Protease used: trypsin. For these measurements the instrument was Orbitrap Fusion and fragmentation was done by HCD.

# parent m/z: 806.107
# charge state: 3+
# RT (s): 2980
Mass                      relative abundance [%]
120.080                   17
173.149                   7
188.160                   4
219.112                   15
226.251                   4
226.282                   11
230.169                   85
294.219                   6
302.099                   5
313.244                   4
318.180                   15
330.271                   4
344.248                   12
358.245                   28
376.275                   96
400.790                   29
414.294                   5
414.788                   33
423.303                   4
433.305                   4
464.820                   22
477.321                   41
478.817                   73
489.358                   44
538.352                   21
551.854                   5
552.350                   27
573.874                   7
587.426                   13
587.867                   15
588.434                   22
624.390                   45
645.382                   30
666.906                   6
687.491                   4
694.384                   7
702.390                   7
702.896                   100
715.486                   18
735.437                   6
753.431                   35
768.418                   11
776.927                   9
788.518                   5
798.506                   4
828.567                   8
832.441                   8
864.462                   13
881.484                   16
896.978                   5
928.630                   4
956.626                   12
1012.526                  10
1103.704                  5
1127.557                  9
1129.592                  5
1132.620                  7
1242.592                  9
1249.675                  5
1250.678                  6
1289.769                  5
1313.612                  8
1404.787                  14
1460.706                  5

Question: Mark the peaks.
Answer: 120.080 immonium F | 219.112 int(FA) | 230.169 cleaved tag | 294.219 b1^2 | 302.099 int(ADD) | 358.245 b2^2 | 376.275 y1 | 414.788 b3^2 | 477.321 y2 | 478.817 b4^2 | 552.350 b5^2 | 587.426 b1 | 587.867 b6^2 | 624.390 y3 | 645.382 b7^2 | 687.491 a2 | 694.384 b8-NH3^2 | 702.896 b8^2 | 715.486 b2 | 753.431 y4 | 768.418 b9^2 | 828.567 b3 | 832.441 b10^2 | 864.462 y5-NH3 | 881.484 y5 | 928.630 a4 | 956.626 b4 | 1012.526 y6 | 1103.704 b5 | 1127.557 y7 | 1242.592 y8 | 1289.769 b7 | 1313.612 y9 | 1404.787 b8

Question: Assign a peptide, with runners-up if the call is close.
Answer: [+229.1629]-K[+229.1629]QIQFADDMQEFTK[+229.1629], 0.99